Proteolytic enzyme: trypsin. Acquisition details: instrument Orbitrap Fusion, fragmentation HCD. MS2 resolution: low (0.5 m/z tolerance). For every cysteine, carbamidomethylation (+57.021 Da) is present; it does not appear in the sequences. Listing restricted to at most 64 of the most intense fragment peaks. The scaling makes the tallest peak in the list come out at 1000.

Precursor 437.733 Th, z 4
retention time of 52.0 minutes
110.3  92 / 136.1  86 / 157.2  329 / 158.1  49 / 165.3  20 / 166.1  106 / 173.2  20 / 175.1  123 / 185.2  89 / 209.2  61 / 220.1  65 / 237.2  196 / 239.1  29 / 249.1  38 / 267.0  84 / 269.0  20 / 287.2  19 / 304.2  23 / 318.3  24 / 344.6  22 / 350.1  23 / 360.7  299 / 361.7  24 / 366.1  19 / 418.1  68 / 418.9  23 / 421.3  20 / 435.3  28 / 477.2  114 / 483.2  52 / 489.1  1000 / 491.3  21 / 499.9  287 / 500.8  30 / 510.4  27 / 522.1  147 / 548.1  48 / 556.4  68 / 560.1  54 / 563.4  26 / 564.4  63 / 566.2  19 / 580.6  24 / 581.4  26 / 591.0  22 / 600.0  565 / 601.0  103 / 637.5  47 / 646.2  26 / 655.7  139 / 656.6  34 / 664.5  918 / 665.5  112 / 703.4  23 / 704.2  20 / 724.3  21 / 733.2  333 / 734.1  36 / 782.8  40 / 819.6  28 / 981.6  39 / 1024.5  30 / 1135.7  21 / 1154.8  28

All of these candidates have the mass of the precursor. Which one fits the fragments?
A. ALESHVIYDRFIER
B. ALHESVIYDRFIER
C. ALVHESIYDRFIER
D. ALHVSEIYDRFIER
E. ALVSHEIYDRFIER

C
Matched ions (b and y): 13 for A, 13 for B, 18 for C, 15 for D and 15 for E.

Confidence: 99%
Interpreted peaks:
110.3	imm(H)
136.1	imm(Y)
157.2	a2 or y1-H2O
175.1	y1
185.2	b2
209.2	y3^2
304.2	y2
360.7	y5^2
421.3	b4
489.1	y11^3
499.9	y7^2
522.1	y12^3
556.4	y8^2
564.4	y4
600.0	y9^2
637.5	b6
655.7	y10-H2O^2 or y10-NH3^2
664.5	y10^2
703.4	y5-NH3
733.2	y11^2